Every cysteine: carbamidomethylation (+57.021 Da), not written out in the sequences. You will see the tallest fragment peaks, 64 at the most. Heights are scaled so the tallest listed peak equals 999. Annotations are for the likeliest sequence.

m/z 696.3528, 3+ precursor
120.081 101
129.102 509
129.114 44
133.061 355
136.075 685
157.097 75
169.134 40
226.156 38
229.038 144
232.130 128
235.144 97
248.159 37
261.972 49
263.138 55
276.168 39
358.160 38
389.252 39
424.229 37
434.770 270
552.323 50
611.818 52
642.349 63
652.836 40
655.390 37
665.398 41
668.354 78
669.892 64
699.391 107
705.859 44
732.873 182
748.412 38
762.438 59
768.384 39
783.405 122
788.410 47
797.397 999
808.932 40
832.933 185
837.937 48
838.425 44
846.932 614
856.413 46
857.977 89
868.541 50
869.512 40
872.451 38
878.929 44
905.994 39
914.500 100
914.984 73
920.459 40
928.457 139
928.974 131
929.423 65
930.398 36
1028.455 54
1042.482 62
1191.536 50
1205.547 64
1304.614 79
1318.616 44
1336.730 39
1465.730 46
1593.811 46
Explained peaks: y2 = 133.061 | y3 = 232.130 | y14^2+ = 768.384 | b2 = 276.168 | b3 = 389.252 | b4 = 552.323 | b5 = 665.398 | b10^2+ = 611.818 | b11^2+ = 668.354 | b12^2+ = 732.873 | b13 = 1593.811 | b13^2+ = 797.397 | b14^2+ = 846.932 | b15^2+ = 928.457 | b14-H2O^2+ = 837.937 | b14-NH3^2+ = 838.425 | internal-VG-CO = 129.102 | internal-VG = 157.097 | internal-VY-CO = 235.144 | internal-VY = 263.138 | internal-EEV = 358.160 | F immonium = 120.081 | R immonium = 129.114 | Y immonium = 136.075
Peptide call: KFLYLGDDRNIEEVYVGG (near certain)
Chemical formula: C95H143N23O30 | Monoisotopic mass: 2086.0371 Da | Cleavages seen: 11 of 17 | Source protein: Guanine deaminase (GDA, Q9Y2T3) | Precursor neutral mass: 2086.037 Da | Order taken from the database: K1-F2, G6-N10

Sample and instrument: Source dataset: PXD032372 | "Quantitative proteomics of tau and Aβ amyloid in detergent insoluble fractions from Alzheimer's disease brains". The sample was taken from Homo sapiens. Peptides were generated by digestion with Lys-N. Setup: Orbitrap Eclipse, HCD.